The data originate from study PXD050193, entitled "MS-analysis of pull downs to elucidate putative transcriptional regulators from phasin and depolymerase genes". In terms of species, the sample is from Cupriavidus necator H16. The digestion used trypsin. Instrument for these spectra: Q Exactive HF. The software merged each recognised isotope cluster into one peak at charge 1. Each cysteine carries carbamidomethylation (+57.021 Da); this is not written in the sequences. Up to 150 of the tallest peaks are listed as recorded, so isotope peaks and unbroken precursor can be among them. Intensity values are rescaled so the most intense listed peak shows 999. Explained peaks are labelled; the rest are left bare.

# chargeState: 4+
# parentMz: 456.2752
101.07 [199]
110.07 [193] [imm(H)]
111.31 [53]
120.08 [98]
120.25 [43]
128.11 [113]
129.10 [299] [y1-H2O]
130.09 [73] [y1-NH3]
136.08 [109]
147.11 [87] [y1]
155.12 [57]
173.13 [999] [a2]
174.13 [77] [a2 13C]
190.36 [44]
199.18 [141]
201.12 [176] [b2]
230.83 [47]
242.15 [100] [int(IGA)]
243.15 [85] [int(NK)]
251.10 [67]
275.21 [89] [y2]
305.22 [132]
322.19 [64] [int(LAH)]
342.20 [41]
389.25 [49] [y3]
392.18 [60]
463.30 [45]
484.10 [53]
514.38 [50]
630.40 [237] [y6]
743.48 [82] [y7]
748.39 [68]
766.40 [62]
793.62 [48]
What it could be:
- TVLAHLETTIIGALNKK: 0.90
Molecular formula: C82H144N22O24 | Calculated monoisotopic mass: 1821.0724 Da | Intensity explained: 63% | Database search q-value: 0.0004 | Protein match: DNA-binding protein (H16_B1248, Q0K1T6) | Organism: Cupriavidus necator | Observed mass: 1821.072 Da | Stretches of unproven order: T1-V2, L3-I10, G12-L14